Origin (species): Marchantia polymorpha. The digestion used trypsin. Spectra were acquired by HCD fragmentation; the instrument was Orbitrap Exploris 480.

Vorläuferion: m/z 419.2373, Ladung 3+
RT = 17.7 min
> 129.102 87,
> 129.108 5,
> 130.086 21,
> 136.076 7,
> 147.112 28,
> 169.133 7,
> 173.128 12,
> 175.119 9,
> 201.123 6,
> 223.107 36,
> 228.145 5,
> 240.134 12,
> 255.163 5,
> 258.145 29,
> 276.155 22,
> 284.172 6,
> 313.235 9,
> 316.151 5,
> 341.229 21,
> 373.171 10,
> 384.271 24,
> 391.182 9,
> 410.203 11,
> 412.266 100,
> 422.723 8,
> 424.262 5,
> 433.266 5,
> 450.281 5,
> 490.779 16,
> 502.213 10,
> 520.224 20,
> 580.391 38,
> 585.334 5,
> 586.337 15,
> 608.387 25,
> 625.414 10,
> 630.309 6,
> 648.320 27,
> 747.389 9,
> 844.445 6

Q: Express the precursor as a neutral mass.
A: It comes to 1254.690 Da, via (m/z − 1.00728) × 3.

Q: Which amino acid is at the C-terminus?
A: It is lysine (K).

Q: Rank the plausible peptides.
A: RALAPVKEDEK
Confidence: 99%
Also possible: none in contention

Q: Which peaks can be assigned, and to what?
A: b(4) at 412.266; y(1)-H2O at 129.102; a(6) at 580.391; y(2)-H2O at 258.145; y(1) at 147.112; y(5) at 648.320; b(6) at 608.387; a(4) at 384.271; y(2) at 276.155; b(3) at 341.229; y(1)-NH3 at 130.086; y(4) at 520.224; b(9)(2+) at 490.779; y(3)-H2O at 373.171; y(4)-H2O at 502.213; y(6) at 747.389; y(3) at 391.182; a(3) at 313.235; y(7)(2+) at 422.723; y(7) at 844.445; y(5)-H2O at 630.309; b(8)-H2O(2+) at 424.262; b(8)(2+) at 433.266; y(5)-NH3(2+) at 316.151; b(2) at 228.145; b(5)(2+) at 255.163